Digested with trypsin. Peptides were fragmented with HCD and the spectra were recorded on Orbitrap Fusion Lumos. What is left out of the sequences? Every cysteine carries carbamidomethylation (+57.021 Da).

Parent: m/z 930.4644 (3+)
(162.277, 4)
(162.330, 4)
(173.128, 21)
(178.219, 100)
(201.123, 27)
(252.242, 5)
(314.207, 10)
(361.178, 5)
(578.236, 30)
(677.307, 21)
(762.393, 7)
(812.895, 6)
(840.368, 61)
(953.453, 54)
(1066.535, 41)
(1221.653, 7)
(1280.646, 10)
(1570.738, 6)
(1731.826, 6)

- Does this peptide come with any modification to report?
  Yes, the peptide has a diglycine remnant of ubiquitin on K9.

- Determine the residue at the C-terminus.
  Arginine, symbol R.

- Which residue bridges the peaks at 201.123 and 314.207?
  The residue mass of leucine or isoleucine (L/I) is 113.084, which matches the gap of 113.084.

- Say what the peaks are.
  361.178: y3, 578.236: y5, 677.307: y6, 840.368: y7, 953.453: y8, 1066.535: y9, 1280.646: y11, 1731.826: y15, 201.123: b2, 314.207: b3, 1221.653: b10, 812.895: b14^2, 173.128: a2

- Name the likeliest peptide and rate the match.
  1) TVISQSLSK(+114.04)YSNSDVIIYVGCGER 99%

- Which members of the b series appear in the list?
  b2, b3, b10 and b14.

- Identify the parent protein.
  V-type proton ATPase catalytic subunit A (ATP6V1A, P38606), residues 257 to 280.

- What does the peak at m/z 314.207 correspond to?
  The m/z 314.207 peak is b3, meaning the first 3 residues (TVI), charge 1+.